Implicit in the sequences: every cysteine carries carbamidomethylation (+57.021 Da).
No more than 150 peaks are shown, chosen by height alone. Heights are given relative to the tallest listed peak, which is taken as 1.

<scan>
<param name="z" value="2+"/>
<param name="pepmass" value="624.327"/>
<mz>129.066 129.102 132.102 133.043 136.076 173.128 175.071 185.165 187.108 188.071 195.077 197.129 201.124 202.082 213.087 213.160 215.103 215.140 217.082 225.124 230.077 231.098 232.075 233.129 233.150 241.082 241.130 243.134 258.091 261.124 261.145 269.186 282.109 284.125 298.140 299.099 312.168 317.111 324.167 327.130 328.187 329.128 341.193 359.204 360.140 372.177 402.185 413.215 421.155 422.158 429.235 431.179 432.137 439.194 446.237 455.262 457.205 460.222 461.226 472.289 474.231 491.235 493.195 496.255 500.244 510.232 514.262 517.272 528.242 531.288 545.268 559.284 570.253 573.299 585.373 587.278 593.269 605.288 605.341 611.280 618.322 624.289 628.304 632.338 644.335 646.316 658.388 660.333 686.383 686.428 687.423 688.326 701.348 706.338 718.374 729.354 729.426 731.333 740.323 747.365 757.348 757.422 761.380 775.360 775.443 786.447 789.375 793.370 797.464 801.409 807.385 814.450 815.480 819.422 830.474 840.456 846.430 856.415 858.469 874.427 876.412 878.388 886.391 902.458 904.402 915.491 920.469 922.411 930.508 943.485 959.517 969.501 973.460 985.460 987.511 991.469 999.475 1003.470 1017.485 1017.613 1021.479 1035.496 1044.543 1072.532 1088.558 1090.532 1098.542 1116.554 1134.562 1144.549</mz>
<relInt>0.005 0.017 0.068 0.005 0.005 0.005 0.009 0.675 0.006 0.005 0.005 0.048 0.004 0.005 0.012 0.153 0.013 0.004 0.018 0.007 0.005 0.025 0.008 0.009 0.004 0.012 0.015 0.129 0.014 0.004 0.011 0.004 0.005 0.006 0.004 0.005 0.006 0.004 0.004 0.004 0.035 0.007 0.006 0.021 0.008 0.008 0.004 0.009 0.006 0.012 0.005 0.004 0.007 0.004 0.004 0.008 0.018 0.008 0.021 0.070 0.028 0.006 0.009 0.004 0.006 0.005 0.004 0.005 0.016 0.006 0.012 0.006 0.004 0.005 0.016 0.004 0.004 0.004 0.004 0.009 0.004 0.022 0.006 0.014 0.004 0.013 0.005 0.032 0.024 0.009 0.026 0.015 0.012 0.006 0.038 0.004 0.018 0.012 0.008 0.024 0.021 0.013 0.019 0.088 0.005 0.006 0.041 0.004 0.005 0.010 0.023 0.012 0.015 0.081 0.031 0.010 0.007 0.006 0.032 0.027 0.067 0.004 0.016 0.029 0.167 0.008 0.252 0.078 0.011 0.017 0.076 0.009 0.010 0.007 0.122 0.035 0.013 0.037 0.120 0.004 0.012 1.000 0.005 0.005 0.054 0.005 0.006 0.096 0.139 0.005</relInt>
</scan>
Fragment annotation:
mz,ion
132.102,y1
261.145,y2
491.235,y4
718.374,y6
819.422,y7
920.469,y8
1035.496,y9
1134.562,y10
213.160,b2
328.187,b3
429.235,b4
686.383,b6
757.422,b7
858.469,b8
987.511,b9
1116.554,b10
243.134,y2-H2O
372.177,y3-H2O
701.348,y6-NH3
801.409,y7-H2O
902.458,y8-H2O
1017.485,y9-H2O
840.456,b8-H2O
969.501,b9-H2O
1098.542,b10-H2O
185.165,a2
658.388,a6
729.426,a7
830.474,a8
959.517,a9
1088.558,a10
187.108,internal VD-CO
213.087,internal TE-H2O
215.103,internal VD
217.082,internal DT
231.098,internal TE
341.193,internal TTR-H2O
359.204,internal TTR
360.140,internal TEE
431.179,internal ATEE
474.231,internal DTTR
Call: LVDTTRATEEL
Match confidence: 99%
Could also be: nothing close
PTMs: none; Intensity explained: 69%; Bond coverage: 10 of 10; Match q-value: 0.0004; From protein: Synaptonemal complex protein 4 (syp-4, Q9N5K3); Protein positions: 141-151; Organism: Caenorhabditis elegans; Neutral mass: 1246.639 Da

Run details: organism=Caenorhabditis elegans. The sample: strain: syp-4::ha(ie29); gfp::cosa-1(meIs8); genotype: HA-tagged SYP-4, GFP-tagged COSA-1; material: meiotic nuclei from germline; time: young adult (48 hours after L1); medium: peptone-enriched nematode growth medium with E. coli OP50; treatment: bait: anti-HA antibody (SYP-4::HA); extract: anti-HA immunoprecipitation, in-gel digestion. The peptides result from digestion with chymotrypsin.